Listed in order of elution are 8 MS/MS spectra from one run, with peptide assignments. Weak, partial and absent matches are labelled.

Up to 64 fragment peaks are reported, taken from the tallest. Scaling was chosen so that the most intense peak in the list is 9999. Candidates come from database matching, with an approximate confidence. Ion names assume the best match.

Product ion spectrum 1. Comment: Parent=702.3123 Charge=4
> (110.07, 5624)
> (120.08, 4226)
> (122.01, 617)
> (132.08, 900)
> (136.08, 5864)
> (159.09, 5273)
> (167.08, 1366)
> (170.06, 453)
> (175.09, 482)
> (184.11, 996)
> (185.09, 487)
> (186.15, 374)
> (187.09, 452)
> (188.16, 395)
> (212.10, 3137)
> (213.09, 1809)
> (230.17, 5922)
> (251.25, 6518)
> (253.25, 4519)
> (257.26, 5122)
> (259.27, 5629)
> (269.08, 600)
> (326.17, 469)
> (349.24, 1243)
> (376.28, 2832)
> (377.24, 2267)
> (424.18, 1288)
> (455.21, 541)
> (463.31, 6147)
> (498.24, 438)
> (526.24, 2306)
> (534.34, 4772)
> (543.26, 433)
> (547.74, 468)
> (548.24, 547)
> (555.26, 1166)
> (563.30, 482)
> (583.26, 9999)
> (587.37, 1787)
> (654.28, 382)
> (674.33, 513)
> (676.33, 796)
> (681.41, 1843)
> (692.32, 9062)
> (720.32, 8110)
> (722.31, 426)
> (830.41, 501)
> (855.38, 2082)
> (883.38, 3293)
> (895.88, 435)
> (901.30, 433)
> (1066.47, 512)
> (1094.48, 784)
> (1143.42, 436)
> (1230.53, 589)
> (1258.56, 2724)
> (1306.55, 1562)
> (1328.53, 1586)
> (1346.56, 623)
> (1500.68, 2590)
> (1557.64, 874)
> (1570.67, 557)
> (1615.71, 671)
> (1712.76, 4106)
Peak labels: H immonium at 110.07; F immonium at 120.08; Y immonium at 136.08; W immonium at 159.09; internal-PN-CO at 184.11; internal-PD-CO at 185.09; internal-PN at 212.10; internal-PD at 213.09; intact tag at 230.17; internal-PDI at 326.17; a1 at 349.24; y1 at 376.28; b1 at 377.24; internal-PNPD at 424.18; y2 at 463.31; a2 at 498.24; b2 at 526.24; y3 at 534.34; b7^2 at 547.74; b7^2 iso1 at 548.24; a3 at 555.26; b3 at 583.26; y4 at 681.41; a4 at 692.32; b4 at 720.32; y5 at 830.41; a5 at 855.38; b5 at 883.38; b13^2 at 895.88; b7 at 1094.48; b9 at 1306.55; y10 at 1500.68; b11 at 1570.67; y11 at 1615.71; y12 at 1712.76
Possible peptides:
1. [TMT6plex]-FC[Methylthio]GHYPNPDIEYGWC[Methylthio]FASK[TMT6plex] plus a sodium ion in place of a proton (+21.982 Da), site not determined [0.40]
Measured neutral mass: 2805.220 Da

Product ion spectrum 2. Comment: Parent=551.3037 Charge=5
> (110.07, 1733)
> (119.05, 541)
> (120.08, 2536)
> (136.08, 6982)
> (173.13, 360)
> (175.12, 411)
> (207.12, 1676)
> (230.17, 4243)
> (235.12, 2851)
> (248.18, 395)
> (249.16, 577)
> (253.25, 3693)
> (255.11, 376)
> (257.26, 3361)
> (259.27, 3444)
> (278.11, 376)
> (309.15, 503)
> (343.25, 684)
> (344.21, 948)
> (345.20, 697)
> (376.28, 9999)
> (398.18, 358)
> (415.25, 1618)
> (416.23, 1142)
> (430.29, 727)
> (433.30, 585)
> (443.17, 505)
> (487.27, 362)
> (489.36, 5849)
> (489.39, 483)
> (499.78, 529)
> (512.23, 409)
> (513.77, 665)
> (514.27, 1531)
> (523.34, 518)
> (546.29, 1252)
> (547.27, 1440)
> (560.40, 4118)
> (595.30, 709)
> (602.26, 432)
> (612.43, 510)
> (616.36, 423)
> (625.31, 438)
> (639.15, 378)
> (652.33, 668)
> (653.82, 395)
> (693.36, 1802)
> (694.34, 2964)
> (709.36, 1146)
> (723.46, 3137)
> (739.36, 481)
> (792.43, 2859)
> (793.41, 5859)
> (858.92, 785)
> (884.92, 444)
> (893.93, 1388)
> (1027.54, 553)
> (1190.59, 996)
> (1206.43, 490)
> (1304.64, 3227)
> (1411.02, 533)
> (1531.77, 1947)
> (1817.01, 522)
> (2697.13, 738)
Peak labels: H immonium at 110.07; F immonium at 120.08; Y immonium at 136.08; intact tag at 230.17; internal-PH at 235.12; internal-YN at 278.11; b1 at 345.20; y1 at 376.28; internal-PHY at 398.18; b2 at 416.23; y2 at 489.36; internal-PHYN at 512.23; b7^2 at 514.27; b3 at 547.27; y3 at 560.40; internal-PHYNL at 625.31; b4 at 694.34; b10^2 at 709.36; y4 at 723.46; internal-PHYNLN at 739.36; b5 at 793.41; b13^2 at 858.92; b14-NH3^2 at 893.93; b8 at 1190.59; b9 at 1304.64; b11 at 1531.77
Possible peptides:
1. [TMT6plex]-N[Deamidated]AMFVPHYNLNANSIIYALK[TMT6plex] [0.45]
2. [TMT6plex]-NAMFVPHYN[Deamidated]LNANSIIYALK[TMT6plex] [0.35]
3. [TMT6plex]-NAMFVPHYNLN[Deamidated]ANSIIYALK[TMT6plex] [0.10]
Measured neutral mass: 2751.482 Da

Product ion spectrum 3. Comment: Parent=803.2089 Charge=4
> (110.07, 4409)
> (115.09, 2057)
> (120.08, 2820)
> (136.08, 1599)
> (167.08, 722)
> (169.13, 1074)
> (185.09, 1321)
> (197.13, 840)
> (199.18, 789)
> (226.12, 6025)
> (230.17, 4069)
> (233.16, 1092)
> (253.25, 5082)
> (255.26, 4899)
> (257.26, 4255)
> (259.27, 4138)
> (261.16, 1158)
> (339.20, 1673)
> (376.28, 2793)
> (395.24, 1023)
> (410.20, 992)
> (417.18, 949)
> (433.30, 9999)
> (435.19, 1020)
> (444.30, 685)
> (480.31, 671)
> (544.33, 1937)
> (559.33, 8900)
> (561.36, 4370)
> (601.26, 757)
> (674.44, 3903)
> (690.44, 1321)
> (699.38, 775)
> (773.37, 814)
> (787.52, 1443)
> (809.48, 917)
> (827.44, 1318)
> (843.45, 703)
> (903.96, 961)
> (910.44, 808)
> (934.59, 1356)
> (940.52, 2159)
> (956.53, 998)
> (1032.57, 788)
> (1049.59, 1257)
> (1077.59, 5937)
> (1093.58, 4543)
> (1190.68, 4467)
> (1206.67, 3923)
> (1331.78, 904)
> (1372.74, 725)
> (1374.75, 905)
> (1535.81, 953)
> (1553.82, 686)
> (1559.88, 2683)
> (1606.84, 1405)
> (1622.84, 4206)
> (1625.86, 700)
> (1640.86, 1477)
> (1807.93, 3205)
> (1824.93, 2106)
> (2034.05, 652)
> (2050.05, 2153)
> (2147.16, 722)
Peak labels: H immonium at 110.07; F immonium at 120.08; Y immonium at 136.08; internal-PS-H2O at 167.08; internal-PS at 185.09; internal-PQ at 226.12; intact tag at 230.17; internal-IF-CO at 233.16; internal-IF at 261.16; internal-PQL at 339.20; y1 at 376.28; internal-PSPQ at 410.20; y2 at 433.30; internal-PSYS at 435.19; b2 at 444.30; y3-NH3 at 544.33; b3 at 559.33; y3 at 561.36; y4 at 674.44; y5 at 787.52; b6 at 827.44; b15-H2O^2 at 903.96; y6 at 934.59; b7 at 940.52; b8 at 1093.58; b9 at 1206.67; b11-H2O at 1372.74; y23-H2O^2 at 1374.75; b12-H2O at 1535.81; b12 at 1553.82; b13-H2O at 1622.84; b13 at 1640.86; b15-NH3 at 1807.93; b15 at 1824.93; b17 at 2050.05
Possible peptides:
1. [TMT6plex]-TIDPNGLH[Oxidation]LPSYSPSPQLIFIIQGK[TMT6plex] [0.45]
2. [TMT6plex]-TIDPNGLHLP[Oxidation]SYSPSPQLIFIIQGK[TMT6plex] [0.20]
Measured neutral mass: 3208.806 Da

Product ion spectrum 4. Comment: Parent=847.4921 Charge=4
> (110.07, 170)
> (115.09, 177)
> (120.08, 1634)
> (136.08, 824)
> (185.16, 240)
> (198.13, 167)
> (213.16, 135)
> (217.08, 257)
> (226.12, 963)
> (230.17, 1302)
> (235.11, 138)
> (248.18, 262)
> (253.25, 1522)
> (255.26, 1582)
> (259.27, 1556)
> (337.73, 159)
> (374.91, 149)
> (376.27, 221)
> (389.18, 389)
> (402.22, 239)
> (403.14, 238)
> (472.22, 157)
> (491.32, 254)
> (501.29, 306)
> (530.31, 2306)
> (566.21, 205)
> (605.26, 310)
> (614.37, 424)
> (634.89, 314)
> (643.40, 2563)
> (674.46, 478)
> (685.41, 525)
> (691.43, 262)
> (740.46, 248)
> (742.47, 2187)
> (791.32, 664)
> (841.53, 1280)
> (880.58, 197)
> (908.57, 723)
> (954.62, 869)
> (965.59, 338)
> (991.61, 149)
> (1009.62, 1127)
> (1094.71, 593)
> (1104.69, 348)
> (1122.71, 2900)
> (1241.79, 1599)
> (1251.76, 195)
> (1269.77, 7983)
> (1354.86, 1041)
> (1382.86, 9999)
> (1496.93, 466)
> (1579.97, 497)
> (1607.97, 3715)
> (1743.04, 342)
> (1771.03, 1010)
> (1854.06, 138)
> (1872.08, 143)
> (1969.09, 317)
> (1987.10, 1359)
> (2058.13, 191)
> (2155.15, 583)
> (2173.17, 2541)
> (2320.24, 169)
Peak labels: H immonium at 110.07; F immonium at 120.08; Y immonium at 136.08; internal-LV-CO at 185.16; internal-PQ-CO at 198.13; internal-LV at 213.16; internal-TD at 217.08; internal-PQ at 226.12; intact tag at 230.17; b2^2 at 337.73; b6^3 at 374.91; y1 at 376.27; internal-PQY at 389.18; internal-TDAD at 403.14; y3 at 530.31; internal-PQYTD at 605.26; y4 at 643.40; b2 at 674.46; b9^2 at 740.46; y5 at 742.47; y6 at 841.53; a4 at 880.58; b4 at 908.57; y7 at 954.62; b5-H2O at 991.61; b5 at 1009.62; a6 at 1094.71; b6-H2O at 1104.69; b6 at 1122.71; b7-H2O at 1251.76; b7 at 1269.77; a8 at 1354.86; b8 at 1382.86; a10 at 1579.97; b10 at 1607.97; a11 at 1743.04; b11 at 1771.03; b12-H2O at 1854.06; b12 at 1872.08; b13-H2O at 1969.09; b13 at 1987.10; b14 at 2058.13; b15-H2O at 2155.15; b15 at 2173.17; b16 at 2320.24
Possible peptides:
1. [TMT6plex]-SK[TMT6plex]PHTLFLPQYTDADFILVVLN[Ammonia-loss]GK[TMT6plex] [0.75]
Measured neutral mass: 3385.939 Da

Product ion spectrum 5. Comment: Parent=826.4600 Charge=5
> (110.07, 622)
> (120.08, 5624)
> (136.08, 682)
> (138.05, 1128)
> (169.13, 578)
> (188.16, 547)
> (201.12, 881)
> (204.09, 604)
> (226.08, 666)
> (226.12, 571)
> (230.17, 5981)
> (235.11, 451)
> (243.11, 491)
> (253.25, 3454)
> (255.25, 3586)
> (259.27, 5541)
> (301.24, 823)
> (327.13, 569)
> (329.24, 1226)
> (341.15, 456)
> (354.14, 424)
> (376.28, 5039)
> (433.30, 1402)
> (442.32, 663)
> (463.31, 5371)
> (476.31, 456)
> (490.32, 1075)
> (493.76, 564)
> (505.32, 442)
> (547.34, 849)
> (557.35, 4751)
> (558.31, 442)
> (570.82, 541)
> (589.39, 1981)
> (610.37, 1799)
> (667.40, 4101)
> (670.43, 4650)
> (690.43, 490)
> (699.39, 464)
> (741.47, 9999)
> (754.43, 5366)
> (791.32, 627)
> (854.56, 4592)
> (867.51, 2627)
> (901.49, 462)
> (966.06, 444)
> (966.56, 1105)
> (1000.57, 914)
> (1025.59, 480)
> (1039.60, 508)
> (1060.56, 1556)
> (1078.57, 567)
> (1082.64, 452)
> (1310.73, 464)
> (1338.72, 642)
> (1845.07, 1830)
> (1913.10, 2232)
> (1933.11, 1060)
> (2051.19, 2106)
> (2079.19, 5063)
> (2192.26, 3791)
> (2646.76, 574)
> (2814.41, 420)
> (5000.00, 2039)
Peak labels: F immonium at 120.08; internal-LS at 201.12; intact tag at 230.17; internal-SF at 235.11; internal-NQ at 243.11; a1 at 301.24; b1 at 329.24; y1 at 376.28; b2 at 442.32; y2 at 463.31; b3 at 557.35; y3 at 610.37; y4 at 667.40; b4 at 670.43; b5 at 741.47; y5 at 754.43; b6 at 854.56; y6 at 867.51; b16^2 at 966.56; b15 at 1845.07; a17 at 2051.19; b17 at 2079.19; b18 at 2192.26
Possible peptides:
1. [TMT6plex]-VLDLAIPVN[Deamidated]RPGQIQSFLLSGNQNQQSILSGFSK[TMT6plex] [0.30]
2. [TMT6plex]-VLDLAIPVNRPGQIQ[Deamidated]SFLLSGNQNQQSILSGFSK[TMT6plex] [0.15]
3. [TMT6plex]-VLDLAIPVNRPGQ[Deamidated]IQSFLLSGNQNQQSILSGFSK[TMT6plex] [0.15]
4. [TMT6plex]-VLDLAIPVNRPGQ[Deamidated]LQSFLLSGNQNQQSILSGFSK[TMT6plex] [0.15]
Measured neutral mass: 4127.264 Da

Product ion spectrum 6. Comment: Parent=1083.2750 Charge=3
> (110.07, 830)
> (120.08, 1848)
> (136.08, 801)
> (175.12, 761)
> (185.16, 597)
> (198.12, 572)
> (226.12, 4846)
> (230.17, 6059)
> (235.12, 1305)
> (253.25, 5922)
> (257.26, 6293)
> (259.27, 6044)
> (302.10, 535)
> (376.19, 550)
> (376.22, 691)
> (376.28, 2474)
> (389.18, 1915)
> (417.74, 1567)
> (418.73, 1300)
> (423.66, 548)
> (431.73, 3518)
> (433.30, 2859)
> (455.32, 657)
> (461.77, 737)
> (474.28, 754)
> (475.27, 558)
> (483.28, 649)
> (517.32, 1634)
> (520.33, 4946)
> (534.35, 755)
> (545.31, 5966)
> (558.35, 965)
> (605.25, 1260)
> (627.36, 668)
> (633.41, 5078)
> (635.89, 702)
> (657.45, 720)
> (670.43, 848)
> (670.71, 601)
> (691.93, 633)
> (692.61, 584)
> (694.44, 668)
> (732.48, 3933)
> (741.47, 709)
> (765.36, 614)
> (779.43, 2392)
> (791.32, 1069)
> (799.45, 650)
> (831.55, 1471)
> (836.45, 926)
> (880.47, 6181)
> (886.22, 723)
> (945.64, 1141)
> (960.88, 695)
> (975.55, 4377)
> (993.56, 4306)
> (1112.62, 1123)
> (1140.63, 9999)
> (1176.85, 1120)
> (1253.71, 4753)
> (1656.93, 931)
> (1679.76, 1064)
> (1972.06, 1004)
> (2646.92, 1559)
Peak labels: H immonium at 110.07; F immonium at 120.08; Y immonium at 136.08; internal-PQ-CO at 198.12; internal-PQ at 226.12; intact tag at 230.17; internal-PH at 235.12; internal-DAD at 302.10; internal-DFI at 376.19; y1 at 376.28; internal-PQY at 389.18; b5-H2O^2 at 431.73; y2 at 433.30; a2 at 517.32; y3 at 520.33; b2 at 545.31; internal-PQYTD at 605.25; b8^2 at 627.36; y4 at 633.41; y5 at 732.48; b4 at 779.43; y6 at 831.55; b5 at 880.47; b6-H2O at 975.55; b6 at 993.56; b7 at 1140.63; b8 at 1253.71
Possible peptides:
1. [TMT6plex]-SK[Succinyl]PHTLFLPQYTDADFILVVLSGK[TMT6plex] [0.45]
2. [TMT6plex]-SK[Succinyl]PHTIFLPQYTDADFILVVLSGK[TMT6plex] [0.45]
Measured neutral mass: 3246.803 Da

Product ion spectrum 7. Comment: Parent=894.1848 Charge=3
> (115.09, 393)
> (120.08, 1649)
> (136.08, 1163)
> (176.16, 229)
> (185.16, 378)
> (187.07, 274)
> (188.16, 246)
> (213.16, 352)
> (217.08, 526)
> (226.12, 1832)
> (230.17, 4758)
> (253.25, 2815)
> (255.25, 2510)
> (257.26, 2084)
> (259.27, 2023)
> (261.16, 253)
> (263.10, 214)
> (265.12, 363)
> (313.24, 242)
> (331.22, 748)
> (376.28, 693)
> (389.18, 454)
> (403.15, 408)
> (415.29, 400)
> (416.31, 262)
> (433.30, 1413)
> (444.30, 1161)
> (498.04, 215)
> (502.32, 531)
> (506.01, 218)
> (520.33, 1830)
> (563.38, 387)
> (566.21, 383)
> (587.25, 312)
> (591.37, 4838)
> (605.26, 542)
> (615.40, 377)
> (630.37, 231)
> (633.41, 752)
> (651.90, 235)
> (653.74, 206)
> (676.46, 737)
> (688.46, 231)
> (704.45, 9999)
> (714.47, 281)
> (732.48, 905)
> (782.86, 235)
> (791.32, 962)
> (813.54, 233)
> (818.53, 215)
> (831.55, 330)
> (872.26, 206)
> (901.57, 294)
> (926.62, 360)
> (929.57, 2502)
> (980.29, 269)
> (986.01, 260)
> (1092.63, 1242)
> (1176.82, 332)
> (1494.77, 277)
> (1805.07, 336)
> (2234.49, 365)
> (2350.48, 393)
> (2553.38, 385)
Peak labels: no assignments
Possible peptides: not identified
Measured neutral mass: 2679.533 Da

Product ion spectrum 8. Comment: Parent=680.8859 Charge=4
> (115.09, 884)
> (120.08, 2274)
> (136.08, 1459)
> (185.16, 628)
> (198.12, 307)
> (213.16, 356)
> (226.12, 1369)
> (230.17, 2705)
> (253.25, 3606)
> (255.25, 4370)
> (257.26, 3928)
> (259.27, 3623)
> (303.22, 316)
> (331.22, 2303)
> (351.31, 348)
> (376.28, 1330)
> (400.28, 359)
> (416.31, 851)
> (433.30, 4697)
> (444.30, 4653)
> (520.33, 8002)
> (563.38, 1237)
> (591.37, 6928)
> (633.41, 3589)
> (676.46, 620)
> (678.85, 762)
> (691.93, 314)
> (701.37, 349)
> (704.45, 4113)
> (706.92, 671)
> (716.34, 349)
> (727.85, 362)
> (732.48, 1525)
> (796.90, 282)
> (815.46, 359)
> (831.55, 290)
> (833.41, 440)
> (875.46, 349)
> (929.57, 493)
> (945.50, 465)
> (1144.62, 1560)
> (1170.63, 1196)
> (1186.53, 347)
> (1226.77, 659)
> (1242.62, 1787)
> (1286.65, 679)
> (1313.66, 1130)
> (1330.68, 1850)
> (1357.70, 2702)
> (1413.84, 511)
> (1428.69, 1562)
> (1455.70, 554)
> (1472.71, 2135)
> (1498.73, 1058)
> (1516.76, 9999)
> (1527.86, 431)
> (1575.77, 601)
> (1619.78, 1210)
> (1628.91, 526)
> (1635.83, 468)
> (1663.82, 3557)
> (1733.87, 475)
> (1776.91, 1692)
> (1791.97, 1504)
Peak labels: F immonium at 120.08; Y immonium at 136.08; internal-LV-CO at 185.16; internal-PQ-CO at 198.12; internal-LV at 213.16; internal-PQ at 226.12; intact tag at 230.17; a1 at 303.22; b1 at 331.22; y1 at 376.28; a2 at 416.31; y2 at 433.30; b2 at 444.30; y3 at 520.33; a3 at 563.38; b3 at 591.37; y4 at 633.41; a4 at 676.46; b4 at 704.45; y5 at 732.48; y6 at 831.55; b6 at 929.57; b9-NH3 at 1313.66; b9 at 1330.68; b11-H2O at 1498.73; b11 at 1516.76; y12 at 1527.86; y13 at 1628.91; a12 at 1635.83; b12 at 1663.82; b13 at 1776.91; y14 at 1791.97
Possible peptides:
1. [TMT6plex]-TLFLPQYTDADFILVVLSGK[TMT6plex] plus a sodium ion in place of a proton (+21.982 Da), site not determined [0.45]
2. [TMT6plex]-TIFLPQYTDADFILVVLSGK[TMT6plex] plus a sodium ion in place of a proton (+21.982 Da), site not determined [0.45]
Measured neutral mass: 2719.514 Da

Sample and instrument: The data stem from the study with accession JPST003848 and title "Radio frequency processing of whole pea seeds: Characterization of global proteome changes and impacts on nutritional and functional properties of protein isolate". The sample was taken from Lathyrus oleraceus subsp. oleraceus. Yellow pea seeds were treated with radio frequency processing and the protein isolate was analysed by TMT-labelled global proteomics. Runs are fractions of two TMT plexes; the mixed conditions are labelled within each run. Sample conditions: material: seed protein isolate. Proteins were subjected to digestion with trypsin. The mass spectrometer was Q Exactive.